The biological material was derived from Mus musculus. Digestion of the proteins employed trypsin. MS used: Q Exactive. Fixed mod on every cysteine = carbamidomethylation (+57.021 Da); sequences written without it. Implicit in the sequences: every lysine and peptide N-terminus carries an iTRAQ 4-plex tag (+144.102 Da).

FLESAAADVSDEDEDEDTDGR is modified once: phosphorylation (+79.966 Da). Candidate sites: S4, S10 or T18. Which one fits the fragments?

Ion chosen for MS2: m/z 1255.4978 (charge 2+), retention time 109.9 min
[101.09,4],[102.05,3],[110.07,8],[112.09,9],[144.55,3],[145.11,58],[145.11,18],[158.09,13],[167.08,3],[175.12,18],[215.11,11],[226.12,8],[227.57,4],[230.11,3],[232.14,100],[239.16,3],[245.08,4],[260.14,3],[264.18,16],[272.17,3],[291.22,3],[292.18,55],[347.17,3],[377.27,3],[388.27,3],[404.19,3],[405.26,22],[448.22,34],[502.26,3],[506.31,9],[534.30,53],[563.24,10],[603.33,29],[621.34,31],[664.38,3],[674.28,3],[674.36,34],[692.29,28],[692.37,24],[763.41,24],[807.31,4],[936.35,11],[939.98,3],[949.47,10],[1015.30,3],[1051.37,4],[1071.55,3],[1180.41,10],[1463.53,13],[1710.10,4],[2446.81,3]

Answer: S10 (FLESAAADVS[Phospho]DEDEDEDTDGR). The ion evidence from b4 at 621.34, b5 at 692.37 and b6 at 763.41 matches a modified S10 and not a modification on S4. The ions y4 at 448.22, y6 at 692.29 and y8 at 936.35 fit S10 and not T18.

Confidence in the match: secure
Peak annotations: [(102.05, "imm E"), (112.09, "imm R-NH3"), (145.11, "whole tag"), (158.09, "y1-NH3"), (175.12, "y1"), (215.11, "y2-NH3"), (230.11, "internal SAA"), (232.14, "y2"), (245.08, "internal DE"), (264.18, "a1"), (292.18, "b1"), (347.17, "y3"), (377.27, "a2"), (405.26, "b2"), (448.22, "y4"), (506.31, "a3"), (534.30, "b3"), (563.24, "y5"), (603.33, "b4-H2O"), (621.34, "b4"), (664.38, "a5"), (674.28, "y6-H2O"), (674.36, "b5-H2O"), (692.29, "y6"), (692.37, "b5"), (763.41, "b6"), (807.31, "y7"), (936.35, "y8"), (949.47, "b8"), (1051.37, "y9"), (1463.53, "y13-H3PO4")]